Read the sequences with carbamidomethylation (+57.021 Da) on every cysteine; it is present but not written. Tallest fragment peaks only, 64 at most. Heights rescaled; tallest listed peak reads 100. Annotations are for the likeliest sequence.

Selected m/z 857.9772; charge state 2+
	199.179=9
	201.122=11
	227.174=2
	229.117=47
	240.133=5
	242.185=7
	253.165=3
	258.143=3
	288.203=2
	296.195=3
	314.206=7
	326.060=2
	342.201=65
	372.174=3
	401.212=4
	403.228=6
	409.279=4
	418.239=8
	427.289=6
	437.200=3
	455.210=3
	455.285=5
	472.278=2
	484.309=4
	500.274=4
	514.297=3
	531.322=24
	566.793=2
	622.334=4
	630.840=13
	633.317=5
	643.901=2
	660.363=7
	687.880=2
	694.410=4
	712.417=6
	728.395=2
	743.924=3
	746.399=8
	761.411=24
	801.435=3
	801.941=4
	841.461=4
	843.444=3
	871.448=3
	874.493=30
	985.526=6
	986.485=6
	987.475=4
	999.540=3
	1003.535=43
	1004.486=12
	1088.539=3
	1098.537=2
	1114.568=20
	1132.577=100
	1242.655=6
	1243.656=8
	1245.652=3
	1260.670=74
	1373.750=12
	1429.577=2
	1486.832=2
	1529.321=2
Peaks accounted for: 199.18 internal LI-CO; 201.12 a2; 227.17 internal LI; 229.12 b2; 240.13 internal KE-H2O; 242.19 internal IK; 258.14 internal KE; 314.21 a3; 342.20 b3; 372.17 internal EEL; 401.21 y3-NH3; 418.24 y3; 427.29 a4; 455.29 b4; 484.31 internal LIKE; 514.30 y4-NH3; 531.32 y4; 566.79 y9^2; 630.84 y10^2; 660.36 y5; 694.41 b6-H2O; 712.42 b6; 743.92 y12^2; 761.41 y6; 801.44 y13^2; 801.94 y13^2 iso1; 841.46 b7; 874.49 y7; 985.53 y8-H2O; 1003.54 y8; 1114.57 y9-H2O; 1132.58 y9; 1242.66 y10-H2O; 1243.66 y10-NH3; 1260.67 y10; 1373.75 y11; 1486.83 y12
Peptide matches:
1) IDLIKEELTEIRDK, probability 99%
PTMs: none
Molecular formula: C75H131N19O26
Mass error: -6.7 ppm
Explained intensity: 85%
Bond coverage: 11 of 13
Protein match: DNA gyrase subunit A (gyrA, A5FGR8)
Location: 462-475
Organism: Flavobacterium johnsoniae
Neutral mass: 1713.940 Da
Stretches of unproven order: R12-K14

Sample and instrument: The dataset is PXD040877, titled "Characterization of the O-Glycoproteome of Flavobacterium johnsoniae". organism=Flavobacterium johnsoniae UW101. Recorded for this sample: strain: UW101; material: soluble fraction; extract: SDS-PAGE gel bands, trypsin digest. Digestion protease: trypsin. Data were collected on Orbitrap Fusion Lumos.